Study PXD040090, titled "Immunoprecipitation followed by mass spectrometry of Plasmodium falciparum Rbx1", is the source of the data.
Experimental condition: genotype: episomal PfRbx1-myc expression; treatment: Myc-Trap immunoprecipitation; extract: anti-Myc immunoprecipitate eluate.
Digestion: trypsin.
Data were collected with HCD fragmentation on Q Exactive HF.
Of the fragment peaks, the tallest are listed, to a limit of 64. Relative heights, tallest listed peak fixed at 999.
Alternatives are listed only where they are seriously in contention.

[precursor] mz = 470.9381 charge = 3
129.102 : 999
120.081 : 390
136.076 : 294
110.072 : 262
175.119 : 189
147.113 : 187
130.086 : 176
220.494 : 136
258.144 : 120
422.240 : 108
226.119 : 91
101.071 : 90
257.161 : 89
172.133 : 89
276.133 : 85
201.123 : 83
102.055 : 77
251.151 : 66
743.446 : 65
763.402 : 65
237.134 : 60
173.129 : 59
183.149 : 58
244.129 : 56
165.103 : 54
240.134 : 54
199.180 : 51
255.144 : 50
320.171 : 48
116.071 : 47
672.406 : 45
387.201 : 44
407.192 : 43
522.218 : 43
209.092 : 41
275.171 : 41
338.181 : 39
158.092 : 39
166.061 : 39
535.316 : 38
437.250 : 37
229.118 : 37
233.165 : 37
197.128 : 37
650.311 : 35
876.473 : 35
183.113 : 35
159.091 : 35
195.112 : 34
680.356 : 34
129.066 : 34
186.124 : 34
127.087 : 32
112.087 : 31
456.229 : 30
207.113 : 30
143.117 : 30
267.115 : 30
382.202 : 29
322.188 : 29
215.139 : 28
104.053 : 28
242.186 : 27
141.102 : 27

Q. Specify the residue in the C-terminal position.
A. Residue: lysine (K).

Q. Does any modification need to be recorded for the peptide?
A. No, none to report.

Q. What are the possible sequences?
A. LKDKYDIIFQK (99%)

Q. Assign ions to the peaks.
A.
| m/z | ion |
|---|---|
| 129.102 | y1-H2O |
| 120.081 | imm F |
| 136.076 | imm Y |
| 147.113 | y1 |
| 130.086 | y1-NH3 |
| 258.144 | y2-NH3 |
| 422.240 | y3 |
| 101.071 | imm Q |
| 257.161 | y2-H2O |
| 763.402 | b6 |
| 407.192 | int(DKY) |
| 522.218 | int(DKYD) |
| 275.171 | y2 |
| 876.473 | b7 |
| 382.202 | b6²⁺ |
| 242.186 | b2 |

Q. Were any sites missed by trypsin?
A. Yes: after K2 and K4 (2 in all).

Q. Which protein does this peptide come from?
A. Trophozoite exported protein 1 (TEX1, Q6LFN2), residues 968 to 978.

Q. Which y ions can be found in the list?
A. y1, y2 and y3.

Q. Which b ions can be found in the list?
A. b2, b6 and b7.